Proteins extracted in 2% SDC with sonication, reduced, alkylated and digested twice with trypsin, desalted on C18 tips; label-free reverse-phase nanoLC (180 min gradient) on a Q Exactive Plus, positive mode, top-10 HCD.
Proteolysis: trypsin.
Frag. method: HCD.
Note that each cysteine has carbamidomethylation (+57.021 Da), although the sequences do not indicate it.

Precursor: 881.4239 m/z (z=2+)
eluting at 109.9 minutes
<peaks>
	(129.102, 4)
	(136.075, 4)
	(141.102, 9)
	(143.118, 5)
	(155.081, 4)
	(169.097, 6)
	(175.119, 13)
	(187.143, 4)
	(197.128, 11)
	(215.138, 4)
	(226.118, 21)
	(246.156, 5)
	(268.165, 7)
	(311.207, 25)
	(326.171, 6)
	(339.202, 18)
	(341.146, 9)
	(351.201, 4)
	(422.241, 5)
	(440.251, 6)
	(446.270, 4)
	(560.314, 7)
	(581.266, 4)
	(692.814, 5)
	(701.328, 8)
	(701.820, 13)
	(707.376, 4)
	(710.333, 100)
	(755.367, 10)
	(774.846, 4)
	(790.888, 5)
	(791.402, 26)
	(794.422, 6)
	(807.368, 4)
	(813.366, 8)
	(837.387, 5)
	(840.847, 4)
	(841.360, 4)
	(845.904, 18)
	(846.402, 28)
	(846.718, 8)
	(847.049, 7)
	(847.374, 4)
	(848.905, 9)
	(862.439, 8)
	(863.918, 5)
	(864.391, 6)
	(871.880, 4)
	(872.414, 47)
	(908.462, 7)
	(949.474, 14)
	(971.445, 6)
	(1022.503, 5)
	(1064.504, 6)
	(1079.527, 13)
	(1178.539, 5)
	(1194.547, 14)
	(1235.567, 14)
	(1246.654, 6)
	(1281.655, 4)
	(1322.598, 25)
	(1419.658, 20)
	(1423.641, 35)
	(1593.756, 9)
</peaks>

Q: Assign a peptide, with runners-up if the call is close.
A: APGITSGNDSAPLRGDAY
Confidence: very strong, 99%
Competing matches: none in contention

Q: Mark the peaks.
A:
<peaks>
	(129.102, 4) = n/a
	(136.075, 4) = Imm-Y
	(141.102, 9) = a2
	(143.118, 5) = n/a
	(155.081, 4) = int PG
	(169.097, 6) = b2
	(175.119, 13) = n/a
	(187.143, 4) = int IT-CO
	(197.128, 11) = int IT-H2O
	(215.138, 4) = int IT
	(226.118, 21) = b3
	(246.156, 5) = n/a
	(268.165, 7) = int PGI
	(311.207, 25) = a4
	(326.171, 6) = n/a
	(339.202, 18) = b4
	(341.146, 9) = n/a
	(351.201, 4) = n/a
	(422.241, 5) = b5-H2O
	(440.251, 6) = b5
	(446.270, 4) = n/a
	(560.314, 7) = n/a
	(581.266, 4) = y5
	(692.814, 5) = n/a
	(701.328, 8) = n/a
	(701.820, 13) = n/a
	(707.376, 4) = n/a
	(710.333, 100) = n/a
	(755.367, 10) = b16++
	(774.846, 4) = n/a
	(790.888, 5) = b17++
	(791.402, 26) = y7
	(794.422, 6) = n/a
	(807.368, 4) = n/a
	(813.366, 8) = b9
	(837.387, 5) = y17-NH3++
	(840.847, 4) = n/a
	(841.360, 4) = n/a
	(845.904, 18) = y17++
	(846.402, 28) = y17++ iso1
	(846.718, 8) = n/a
	(847.049, 7) = n/a
	(847.374, 4) = n/a
	(848.905, 9) = n/a
	(862.439, 8) = y8
	(863.918, 5) = n/a
	(864.391, 6) = n/a
	(871.880, 4) = n/a
	(872.414, 47) = p-H2O++
	(908.462, 7) = n/a
	(949.474, 14) = y9
	(971.445, 6) = b11
	(1022.503, 5) = n/a
	(1064.504, 6) = y10
	(1079.527, 13) = n/a
	(1178.539, 5) = y11
	(1194.547, 14) = n/a
	(1235.567, 14) = y12
	(1246.654, 6) = n/a
	(1281.655, 4) = n/a
	(1322.598, 25) = y13
	(1419.658, 20) = n/a
	(1423.641, 35) = y14
	(1593.756, 9) = y16
</peaks>